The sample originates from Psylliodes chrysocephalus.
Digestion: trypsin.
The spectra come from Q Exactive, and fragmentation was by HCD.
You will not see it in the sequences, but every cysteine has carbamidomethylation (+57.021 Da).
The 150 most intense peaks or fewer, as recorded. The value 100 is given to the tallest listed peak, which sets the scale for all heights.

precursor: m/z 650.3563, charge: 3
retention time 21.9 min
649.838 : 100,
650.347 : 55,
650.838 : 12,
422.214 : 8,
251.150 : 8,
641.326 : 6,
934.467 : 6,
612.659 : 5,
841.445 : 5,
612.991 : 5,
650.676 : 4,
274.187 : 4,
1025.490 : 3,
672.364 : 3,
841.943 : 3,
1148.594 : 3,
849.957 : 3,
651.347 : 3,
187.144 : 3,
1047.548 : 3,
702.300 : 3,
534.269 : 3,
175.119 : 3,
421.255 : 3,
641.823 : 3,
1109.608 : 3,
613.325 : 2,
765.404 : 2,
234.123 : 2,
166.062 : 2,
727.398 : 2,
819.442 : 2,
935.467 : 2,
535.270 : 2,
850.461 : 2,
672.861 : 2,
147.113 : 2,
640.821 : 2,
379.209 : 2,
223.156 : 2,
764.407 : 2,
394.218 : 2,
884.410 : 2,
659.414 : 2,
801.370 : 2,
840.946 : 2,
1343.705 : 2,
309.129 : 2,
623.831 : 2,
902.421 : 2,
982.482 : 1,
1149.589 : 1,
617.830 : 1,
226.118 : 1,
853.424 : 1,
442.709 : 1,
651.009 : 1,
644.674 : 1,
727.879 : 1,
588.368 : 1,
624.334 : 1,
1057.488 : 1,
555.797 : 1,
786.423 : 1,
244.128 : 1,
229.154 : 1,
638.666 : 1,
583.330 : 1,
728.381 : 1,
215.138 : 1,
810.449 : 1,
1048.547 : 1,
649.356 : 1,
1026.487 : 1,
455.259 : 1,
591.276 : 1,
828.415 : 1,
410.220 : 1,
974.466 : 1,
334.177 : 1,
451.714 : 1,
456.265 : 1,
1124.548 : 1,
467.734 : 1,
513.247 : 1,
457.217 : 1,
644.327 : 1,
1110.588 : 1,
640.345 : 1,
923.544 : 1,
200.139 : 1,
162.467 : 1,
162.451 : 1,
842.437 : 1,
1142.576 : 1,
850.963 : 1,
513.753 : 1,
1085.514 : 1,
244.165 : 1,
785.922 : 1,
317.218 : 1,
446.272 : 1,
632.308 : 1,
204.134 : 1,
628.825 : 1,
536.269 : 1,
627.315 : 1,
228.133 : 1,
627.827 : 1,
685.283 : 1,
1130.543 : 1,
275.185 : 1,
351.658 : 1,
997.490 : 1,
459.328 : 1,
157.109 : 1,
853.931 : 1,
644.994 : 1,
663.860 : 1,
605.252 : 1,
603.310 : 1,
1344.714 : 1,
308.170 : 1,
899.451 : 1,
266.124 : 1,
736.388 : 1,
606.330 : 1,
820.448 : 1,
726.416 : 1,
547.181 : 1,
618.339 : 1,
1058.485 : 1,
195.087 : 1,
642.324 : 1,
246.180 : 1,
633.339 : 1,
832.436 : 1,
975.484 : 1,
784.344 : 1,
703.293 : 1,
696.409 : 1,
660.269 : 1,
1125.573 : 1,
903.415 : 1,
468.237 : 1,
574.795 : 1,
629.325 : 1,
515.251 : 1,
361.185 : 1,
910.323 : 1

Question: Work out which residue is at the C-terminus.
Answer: Arginine, R.

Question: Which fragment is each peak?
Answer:
- 157.109: y1-H2O
- 175.119: y1
- 223.156: a2
- 251.150: b2
- 379.209: b3
- 446.272: y4
- 534.269: internal PHGEI
- 535.270: internal PHGEI isotope
- 536.269: internal PHGEI 2nd isotope
- 583.330: y5
- 606.330: b5
- 612.659: y16 3+
- 612.991: y16 3+ isotope
- 613.325: y16 3+ 2nd isotope
- 623.831: y11 2+
- 624.334: y11 2+ isotope
- 627.315: b11 2+
- 644.674: precursor-NH3 3+
- 663.860: y12-NH3 2+
- 672.364: y12 2+
- 672.861: y12 2+ isotope
- 696.409: y6
- 727.398: y13-H2O 2+
- 727.879: y13-NH3 2+
- 728.381: y13-NH3 2+ isotope
- 736.388: y13 2+
- 785.922: y14 2+
- 810.449: y7
- 840.946: y15-H2O 2+
- 841.445: y15-NH3 2+
- 841.943: y15-NH3 2+ isotope
- 849.957: y15 2+
- 850.461: y15 2+ isotope
- 850.963: y15 2+ 2nd isotope
- 923.544: y8
- 1109.608: y10
- 1343.705: y12
- 1344.714: y12 isotope

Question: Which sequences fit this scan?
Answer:
- LHQVQPHGEINLHTGIR [99%]